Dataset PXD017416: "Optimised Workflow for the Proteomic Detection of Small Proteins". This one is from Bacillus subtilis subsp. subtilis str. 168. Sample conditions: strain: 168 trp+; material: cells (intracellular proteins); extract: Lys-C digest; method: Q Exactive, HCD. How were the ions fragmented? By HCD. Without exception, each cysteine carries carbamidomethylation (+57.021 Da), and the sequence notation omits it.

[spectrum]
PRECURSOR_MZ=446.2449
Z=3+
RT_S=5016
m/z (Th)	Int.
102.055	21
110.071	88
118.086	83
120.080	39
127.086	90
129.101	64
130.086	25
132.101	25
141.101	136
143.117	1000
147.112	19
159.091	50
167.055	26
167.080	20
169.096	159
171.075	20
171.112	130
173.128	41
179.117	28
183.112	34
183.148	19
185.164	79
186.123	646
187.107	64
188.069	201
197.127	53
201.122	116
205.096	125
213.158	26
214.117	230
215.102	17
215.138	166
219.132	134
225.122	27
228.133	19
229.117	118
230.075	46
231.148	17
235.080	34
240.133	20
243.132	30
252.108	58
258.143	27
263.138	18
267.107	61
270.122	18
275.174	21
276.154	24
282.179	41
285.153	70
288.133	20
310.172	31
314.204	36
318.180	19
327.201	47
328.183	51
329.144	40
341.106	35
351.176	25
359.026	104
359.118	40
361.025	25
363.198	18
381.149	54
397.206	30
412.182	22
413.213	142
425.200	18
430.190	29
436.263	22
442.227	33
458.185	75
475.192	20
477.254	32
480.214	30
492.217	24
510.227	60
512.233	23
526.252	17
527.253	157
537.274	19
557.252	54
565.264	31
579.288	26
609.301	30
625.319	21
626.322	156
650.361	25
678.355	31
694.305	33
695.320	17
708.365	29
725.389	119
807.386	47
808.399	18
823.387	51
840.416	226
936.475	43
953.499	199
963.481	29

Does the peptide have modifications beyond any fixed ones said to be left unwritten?
No, none.

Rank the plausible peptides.
GINVLDVVNHEK, 0.99

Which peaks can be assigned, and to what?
{"imm. E": 102.06, "imm. H": 110.07, "y1-H2O": 129.10, "y1-NH3": 130.09, "a2": 143.12, "y1": 147.11, "b2": 171.11, "y2-H2O": 258.14, "y2": 276.15, "b3": 285.15, "int. INV": 327.20, "int. VLD": 328.18, "int. VNH": 351.18, "y6++": 363.20, "int. NHE": 381.15, "y3": 413.21, "int. NVLD": 442.23, "y8++": 477.25, "int. VNHE": 480.21, "y4-NH3": 510.23, "y4": 527.25, "y5-NH3": 609.30, "y5": 626.32, "y6-NH3": 708.37, "y6": 725.39, "y7-NH3": 823.39, "y7": 840.42, "y8-NH3": 936.48, "y8": 953.50}

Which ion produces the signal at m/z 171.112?
The peak at m/z 171.112 is assigned to b2, which represents the first 2 residues (GI), charge 1+.